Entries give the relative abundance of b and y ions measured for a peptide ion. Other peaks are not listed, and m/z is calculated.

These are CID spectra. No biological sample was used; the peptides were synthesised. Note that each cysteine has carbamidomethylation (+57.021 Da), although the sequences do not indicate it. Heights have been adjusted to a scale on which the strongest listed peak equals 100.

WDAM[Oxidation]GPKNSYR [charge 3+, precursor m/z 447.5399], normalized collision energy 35
169.595[1] <y2++>
175.119[4] <y1>
213.111[1] <y3++>
270.132[1] <y4++>
302.114[7] <b2>
334.180[4] <y5++>
338.182[3] <y2>
373.151[3] <b3>
382.706[4] <y6++>
411.217[10] <y7++>
484.735[12] <y8++>
502.219[1] <b9++>
520.186[58] <b4>
520.253[58] <y9++>
539.257[6] <y4>
577.208[3] <b5>
577.767[100] <y10++>
583.750[15] <b10++>
667.352[6] <y5>
674.260[1] <b6>
764.405[1] <y6>
802.355[1] <b7>
821.426[1] <y7>
916.398[1] <b8>
1166.494[1] <b10>

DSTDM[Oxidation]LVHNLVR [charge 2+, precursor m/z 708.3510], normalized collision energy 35
203.066[1] <b2>
274.187[6] <y2>
304.114[1] <b3>
369.224[1] <y6++>
387.271[10] <y3>
419.141[2] <b4>
425.767[1] <y7++>
458.197[1] <b8++>
499.284[25] <y8++>
501.314[48] <y4>
515.219[1] <b9++>
556.798[14] <y9++>
566.176[8] <b5>
571.761[2] <b10++>
607.322[20] <y10++>
621.295[3] <b11++>
638.373[100] <y5>
650.838[64] <y11++>
679.260[11] <b6>
737.442[42] <y6>
778.329[10] <b7>
850.526[20] <y7>
915.388[23] <b8>
997.561[7] <y8>
1029.431[8] <b9>
1112.588[4] <y9>
1142.515[8] <b10>
1213.636[1] <y10>
1241.583[22] <b11>

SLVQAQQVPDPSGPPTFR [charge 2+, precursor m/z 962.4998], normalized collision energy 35
300.192[1] <b3>
322.187[1] <y2>
423.235[1] <y3>
428.250[1] <b4>
487.241[1] <y9++>
499.287[2] <b5>
520.288[1] <y4>
535.767[1] <y10++>
585.301[1] <y11++>
617.341[8] <y5>
627.346[5] <b6>
674.362[13] <y6>
713.360[1] <y13++>
748.878[1] <y14++>
755.405[8] <b7>
761.394[1] <y7>
812.908[6] <y15++>
854.473[55] <b8>
858.447[28] <y8>
862.442[4] <y16++>
918.984[1] <y17++>
951.526[1] <b9>
973.474[1] <y9>
1066.553[8] <b10>
1070.526[100] <y10>
1163.605[1] <b11>
1169.595[15] <y11>
1250.638[6] <b12>
1297.654[5] <y12>
1307.659[4] <b13>
1404.712[1] <b14>
1425.712[4] <y13>
1496.749[3] <y14>
1501.765[1] <b15>
1602.812[1] <b16>
1624.808[1] <y15>
1723.876[1] <y16>
1749.881[2] <b17>

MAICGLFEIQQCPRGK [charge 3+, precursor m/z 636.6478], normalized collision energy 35
203.085[5] <b2>
204.134[1] <y2>
229.148[1] <y4++>
309.163[1] <y5++>
316.169[6] <b3>
360.235[2] <y3>
373.192[2] <y6++>
437.222[2] <y7++>
457.288[5] <y4>
476.200[5] <b4>
533.221[4] <b5>
558.285[6] <y9++>
617.319[8] <y5>
631.819[2] <y10++>
646.305[2] <b6>
688.361[7] <y11++>
716.872[50] <y12++>
745.377[3] <y6>
793.374[2] <b7>
796.887[97] <y13++>
853.429[100] <y14++>
873.436[2] <y7>
881.415[2] <b15++>
888.948[50] <y15++>
922.416[12] <b8>
986.520[2] <y8>
1035.500[3] <b9>
1115.563[1] <y9>
1163.559[1] <b10>
1262.631[1] <y10>
1548.701[1] <b13>

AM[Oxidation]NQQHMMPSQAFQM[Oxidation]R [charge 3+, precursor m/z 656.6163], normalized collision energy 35
219.080[1] <b2>
225.610[1] <y3++>
299.144[2] <y4++>
322.154[2] <y2>
333.123[1] <b3>
363.653[1] <b6++>
429.173[3] <b7++>
442.208[1] <y7++>
450.213[8] <y3>
461.181[2] <b4>
490.735[35] <y8++>
494.694[11] <b8++>
543.220[7] <b9++>
556.255[100] <y9++>
589.240[2] <b5>
597.281[11] <y4>
668.318[8] <y5>
686.284[7] <b12++>
690.305[3] <y11++>
726.299[1] <b6>
754.334[3] <y12++>
759.818[3] <b13++>
796.377[4] <y6>
818.363[7] <y13++>
823.847[2] <b14++>
857.339[3] <b7>
875.385[15] <y14++>
883.409[5] <y7>
897.365[3] <b15++>
980.462[13] <y8>
988.380[16] <b8>
1085.432[1] <b9>
1111.502[6] <y9>
1172.465[1] <b10>
1300.523[1] <b11>
1371.560[1] <b12>

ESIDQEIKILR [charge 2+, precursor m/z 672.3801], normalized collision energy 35
217.082[3] <b2>
288.203[45] <y2>
321.737[4] <y5++>
330.166[1] <b3>
386.258[1] <y6++>
401.287[69] <y3>
445.193[15] <b4>
450.287[60] <y7++>
472.240[2] <b8++>
507.801[72] <y8++>
528.782[3] <b9++>
529.382[100] <y4>
564.343[84] <y9++>
573.251[5] <b5>
585.324[3] <b10++>
607.859[49] <y10++>
642.466[89] <y5>
702.294[8] <b6>
771.509[53] <y6>
815.378[8] <b7>
899.567[76] <y7>
943.473[4] <b8>
1014.594[57] <y8>
1056.557[17] <b9>
1127.678[3] <y9>
1169.641[16] <b10>
1214.710[1] <y10>

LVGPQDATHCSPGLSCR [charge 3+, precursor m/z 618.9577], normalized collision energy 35
175.119[1] <y1>
213.160[3] <b2>
268.136[1] <y4++>
270.181[1] <b3>
335.150[1] <y2>
345.174[4] <y6++>
367.234[1] <b4>
422.182[1] <y3>
460.235[1] <b9++>
468.705[1] <y8++>
495.293[1] <b5>
535.266[1] <y4>
537.234[1] <y9++>
540.251[6] <b10++>
583.767[1] <b11++>
587.758[3] <y10++>
592.287[2] <y5>
610.320[8] <b6>
623.277[1] <y11++>
632.293[1] <b12++>
660.804[1] <b13++>
680.790[2] <y12++>
689.340[5] <y6>
717.346[1] <b14++>
744.820[1] <y13++>
760.862[1] <b15++>
776.372[1] <y7>
782.404[1] <b8>
793.346[6] <y14++>
821.857[100] <y15++>
840.877[1] <b16++>
871.391[3] <y16++>
919.463[1] <b9>
936.403[1] <y8>
1073.462[1] <y9>
1079.494[3] <b10>
1166.526[1] <b11>
1174.509[1] <y10>
1245.546[1] <y11>
1320.600[1] <b13>
1488.632[1] <y13>

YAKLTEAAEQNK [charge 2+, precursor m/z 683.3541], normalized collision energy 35
235.108[2] <b2>
261.156[3] <y2>
363.203[10] <b3>
389.211[8] <b7++>
389.214[8] <y3>
395.190[1] <y7++>
476.287[47] <b4>
489.251[1] <b9++>
502.256[2] <y9++>
518.257[15] <y4>
553.280[2] <b10++>
566.304[85] <y10++>
577.334[16] <b5>
589.294[21] <y5>
601.822[11] <y11++>
610.301[6] <b11++>
660.331[37] <y6>
706.377[15] <b6>
777.414[15] <b7>
789.374[31] <y7>
848.451[13] <b8>
890.421[100] <y8>
977.494[13] <b9>
1003.505[64] <y9>
1105.552[8] <b10>
1131.600[5] <y10>
1202.638[2] <y11>
1219.595[6] <b11>

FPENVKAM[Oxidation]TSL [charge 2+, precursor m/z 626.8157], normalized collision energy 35
219.134[6] <y2>
245.128[10] <b2>
320.182[5] <y3>
358.192[1] <b6++>
374.171[10] <b3>
383.212[1] <y7++>
393.711[1] <b7++>
440.234[4] <y8++>
467.217[5] <y4>
467.229[5] <b8++>
488.214[9] <b4>
504.755[2] <y9++>
538.254[14] <y5>
553.282[100] <y10++>
561.268[34] <b10++>
587.282[32] <b5>
666.349[30] <y6>
715.377[8] <b6>
765.417[10] <y7>
786.414[5] <b7>
879.460[20] <y8>
933.450[12] <b8>
1008.503[24] <y9>
1034.498[6] <b9>
1105.556[4] <y10>
1121.530[2] <b10>

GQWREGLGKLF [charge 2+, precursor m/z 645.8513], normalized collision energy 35
186.087[1] <b2>
279.170[3] <y2>
289.189[1] <y5++>
329.159[1] <b5++>
372.167[1] <b3>
382.221[1] <y7++>
407.265[1] <y3>
414.212[1] <b7++>
460.272[1] <y8++>
464.287[2] <y4>
506.770[10] <b9++>
528.268[2] <b4>
563.312[100] <b10++>
577.371[1] <y5>
617.341[1] <y10++>
634.392[2] <y6>
657.310[2] <b5>
714.332[2] <b6>
763.435[1] <y7>
827.416[16] <b7>
884.437[9] <b8>
919.536[1] <y8>
1012.532[11] <b9>
1105.615[2] <y9>
1125.616[1] <b10>

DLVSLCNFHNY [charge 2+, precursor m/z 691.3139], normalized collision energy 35
229.118[20] <b2>
296.124[5] <y2>
328.187[22] <b3>
415.219[10] <b4>
433.183[25] <y3>
484.208[4] <y7++>
527.724[8] <y8++>
528.303[19] <b5>
543.755[11] <b9++>
577.258[52] <y9++>
580.251[14] <y4>
600.777[46] <b10++>
633.800[32] <y10++>
694.294[2] <y5>
802.376[8] <b7>
854.325[84] <y6>
949.445[15] <b8>
967.409[35] <y7>
1054.441[100] <y8>
1086.504[9] <b9>
1153.510[11] <y9>
1200.547[4] <b10>
1266.594[1] <y10>

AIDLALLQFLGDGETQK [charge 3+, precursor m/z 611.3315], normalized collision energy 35
185.128[5] <b2>
253.134[1] <y4++>
275.171[1] <y2>
281.645[1] <y5++>
300.155[7] <b3>
339.159[3] <y6++>
367.669[6] <y7++>
376.219[8] <y3>
413.239[9] <b4>
424.211[9] <y8++>
484.277[21] <b5>
497.746[16] <y9++>
505.262[8] <y4>
561.775[18] <y10++>
562.283[28] <y5>
597.361[49] <b6>
618.317[3] <y11++>
674.859[21] <y12++>
677.310[17] <y6>
710.378[31] <y13++>
710.445[31] <b7>
734.332[100] <y7>
766.920[5] <y14++>
824.433[43] <y15++>
838.503[16] <b8>
847.416[10] <y8>
985.572[32] <b9>
994.484[12] <y9>
1098.656[2] <b10>
1122.543[1] <y10>
1155.677[1] <b11>
1235.627[1] <y11>
1270.704[1] <b12>

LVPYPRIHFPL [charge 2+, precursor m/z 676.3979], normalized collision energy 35
213.160[1] <b2>
229.155[4] <y2>
310.213[1] <b3>
376.223[2] <y3>
420.261[1] <b7++>
440.264[1] <y7++>
473.276[1] <b4>
488.790[1] <b8++>
513.282[1] <y4>
521.795[1] <y8++>
562.324[3] <b9++>
570.322[100] <y9++>
570.329[100] <b5>
610.851[3] <b10++>
619.856[2] <y10++>
626.366[1] <y5>
726.430[1] <b6>
782.467[1] <y6>
839.514[1] <b7>
879.520[5] <y7>
976.573[2] <b8>
1042.583[1] <y8>
1123.641[5] <b9>
1139.636[5] <y9>
1220.694[1] <b10>
1238.704[1] <y10>

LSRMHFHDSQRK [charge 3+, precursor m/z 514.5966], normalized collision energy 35
147.113[1] <y1>
152.111[1] <y2++>
179.116[1] <b3++>
201.123[1] <b2>
216.140[1] <y3++>
259.656[4] <y4++>
303.214[5] <y2>
313.166[11] <b5++>
317.169[3] <y5++>
357.224[6] <b3>
385.699[86] <y6++>
386.700[32] <b6++>
431.272[6] <y3>
455.229[55] <b7++>
459.233[69] <y7++>
488.265[10] <b4>
512.743[1] <b8++>
518.305[12] <y4>
527.763[7] <y8++>
556.259[7] <b9++>
593.283[8] <y9++>
620.288[5] <b10++>
625.324[82] <b5>
633.331[100] <y5>
671.333[5] <y10++>
698.339[16] <b11++>
714.849[9] <y11++>
770.390[29] <y6>
772.392[82] <b6>
909.451[2] <b7>
917.459[4] <y7>
1024.478[4] <b8>
1054.518[1] <y8>
1111.510[1] <b9>
1239.569[1] <b10>